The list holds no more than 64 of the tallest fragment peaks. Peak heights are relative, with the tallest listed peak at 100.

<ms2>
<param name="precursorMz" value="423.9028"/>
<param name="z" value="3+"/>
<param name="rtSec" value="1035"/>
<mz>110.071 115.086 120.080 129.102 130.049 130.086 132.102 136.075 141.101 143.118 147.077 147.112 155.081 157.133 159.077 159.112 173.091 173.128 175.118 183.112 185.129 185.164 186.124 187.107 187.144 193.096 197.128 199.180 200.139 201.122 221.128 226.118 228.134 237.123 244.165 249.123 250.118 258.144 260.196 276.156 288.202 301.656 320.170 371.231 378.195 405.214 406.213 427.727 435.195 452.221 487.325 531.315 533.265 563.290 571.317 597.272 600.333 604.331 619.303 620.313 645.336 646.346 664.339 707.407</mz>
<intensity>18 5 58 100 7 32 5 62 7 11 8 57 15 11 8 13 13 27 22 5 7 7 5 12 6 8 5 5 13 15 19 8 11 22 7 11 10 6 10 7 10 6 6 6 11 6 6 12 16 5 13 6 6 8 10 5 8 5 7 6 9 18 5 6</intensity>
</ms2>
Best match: RYDKGYVQLK [0.99]
Modified residues: none
Chemical formula: C58H92N16O16
Precursor mass error: -0.9 ppm
Matched intensity: 38%
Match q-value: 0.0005
Observed mass: 1268.687 Da
Order taken from the database: R1-Y2, V7-Q8
What each peak is: y(1)-H2O = 129.102, y(1)-NH3 = 130.086, imm Y = 136.075, y(1) = 147.112, y(4)^2+ = 244.165, y(2) = 260.196, b(5)-H2O^2+ = 301.656, b(2) = 320.170, y(3)-NH3 = 371.231, b(3) = 435.195, y(4) = 487.325, b(4) = 563.290, b(5) = 620.313, y(6) = 707.407

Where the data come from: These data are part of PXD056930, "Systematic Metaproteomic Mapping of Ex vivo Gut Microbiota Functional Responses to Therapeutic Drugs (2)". Experimental condition: organism: human gut metagenome; material: feces (ex vivo cultured gut microbiota). Protease for the digest: trypsin. For these measurements the instrument was Orbitrap Exploris 480 and fragmentation was done by HCD.